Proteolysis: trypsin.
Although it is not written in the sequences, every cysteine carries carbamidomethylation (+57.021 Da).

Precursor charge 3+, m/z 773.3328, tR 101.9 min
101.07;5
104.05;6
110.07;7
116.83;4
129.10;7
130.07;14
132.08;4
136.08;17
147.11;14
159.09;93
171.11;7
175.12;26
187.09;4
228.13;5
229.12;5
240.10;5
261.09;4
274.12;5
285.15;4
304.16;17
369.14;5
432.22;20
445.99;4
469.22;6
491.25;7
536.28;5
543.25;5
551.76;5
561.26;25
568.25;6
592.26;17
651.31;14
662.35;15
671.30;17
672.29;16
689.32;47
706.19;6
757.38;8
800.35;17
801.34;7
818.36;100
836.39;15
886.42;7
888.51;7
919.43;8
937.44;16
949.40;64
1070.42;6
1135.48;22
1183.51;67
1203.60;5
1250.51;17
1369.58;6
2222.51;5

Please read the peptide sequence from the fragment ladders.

With a charge of 3+, the precursor at m/z 773.3328 amounts to 2316.977 Da as a neutral molecule.

y series read C-terminus first; origin at water plus a proton (19.018):
y1 175.12: +156.10 = R
y2 304.16: +129.04 = E
y3 432.22: +128.06 = Q
y4 561.26: +129.04 = E
y5 689.32: +128.06 = Q
y6 818.36: +129.04 = E
y7 949.40: +131.04 = M
y8 1135.48: +186.08 = W
y9 1250.51: +115.03 = D
End of the y ladder to MH+: 1067.47 = a gap, left open

Starting from a proton (1.007), the b series reads from the N-terminus:
b2 171.11: +170.10 = a gap that fits A + V, or G + L/I (order open)
b? 536.28: +365.17 = a gap, left open
b? 651.31: +115.03 = D
b? 836.39: +185.08 = a gap that fits A + N, or G + Q (order open)
b? 937.44: +101.05 = T
b? 1183.51: +246.07 = a gap that fits D + M (order open)
b? 1369.58: +186.07 = W

Across the two ladders, b 937.44 to the complement of y 1250.51: 131.04 = M

These singly charged ions give only part of the sequence: [gap 170.10][gap 365.17]D[gap 185.08]TMDWMEQEQER.

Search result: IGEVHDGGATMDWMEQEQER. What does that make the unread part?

170.10 = IG (calculated 170.106)
365.17 = EVH (calculated 365.170)
185.08 = GGA (calculated 185.080)
Its calculated mass is 2316.974 Da, and the precursor gives 2316.977.

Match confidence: 0.99
Annotation: 175.12: y1, 304.16: y2, 432.22: y3, 561.26: y4, 689.32: y5, 818.36: y6, 949.40: y7, 1135.48: y8, 568.25: y8^2, 1250.51: y9, 171.11: b2, 536.28: b5, 651.31: b6, 836.39: b9, 937.44: b10, 469.22: b10^2, 1183.51: b12, 592.26: b12^2, 1369.58: b13, 543.25: y4-18, 672.29: y5-17, 800.35: y6-18, 801.34: y6-17, 919.43: b10-18, 229.12: int. EV, 261.09: int. ME, 101.07: immonium Q, 104.05: immonium M, 110.07: immonium H, 159.09: immonium W